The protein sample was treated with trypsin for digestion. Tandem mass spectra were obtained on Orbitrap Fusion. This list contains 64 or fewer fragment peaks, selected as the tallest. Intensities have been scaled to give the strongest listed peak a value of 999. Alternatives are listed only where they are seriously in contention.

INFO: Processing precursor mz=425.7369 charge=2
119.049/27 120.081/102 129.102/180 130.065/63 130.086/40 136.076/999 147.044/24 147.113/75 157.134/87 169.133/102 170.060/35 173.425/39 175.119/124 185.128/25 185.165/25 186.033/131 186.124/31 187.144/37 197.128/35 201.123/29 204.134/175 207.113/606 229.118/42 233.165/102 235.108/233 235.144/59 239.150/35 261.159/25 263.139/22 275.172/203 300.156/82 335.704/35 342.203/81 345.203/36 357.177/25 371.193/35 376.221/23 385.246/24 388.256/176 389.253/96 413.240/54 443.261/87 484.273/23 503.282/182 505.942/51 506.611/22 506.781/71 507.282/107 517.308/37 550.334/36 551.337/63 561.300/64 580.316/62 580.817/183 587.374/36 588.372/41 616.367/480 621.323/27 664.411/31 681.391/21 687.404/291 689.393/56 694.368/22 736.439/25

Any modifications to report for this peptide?
Modifications to report: none.

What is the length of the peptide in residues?
The peptide has 8 residues.

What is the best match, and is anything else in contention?
#1 YALDLAGK (confidence 99%)

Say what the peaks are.
147.113 = y1 | 204.134 = y2 | 275.172 = y3 | 388.256 = y4 | 503.282 = y5 | 616.367 = y6 | 687.404 = y7 | 235.108 = b2 | 129.102 = y1-H2O | 130.086 = y1-NH3 | 186.124 = y2-H2O | 207.113 = a2 | 157.134 = internal AL-CO | 185.128 = internal AL | 201.123 = internal LD-CO | 229.118 = internal LD | 300.156 = internal ALD | 342.203 = internal LDL | 357.177 = internal DLAG | 413.240 = internal ALDL | 136.076 = imm. Y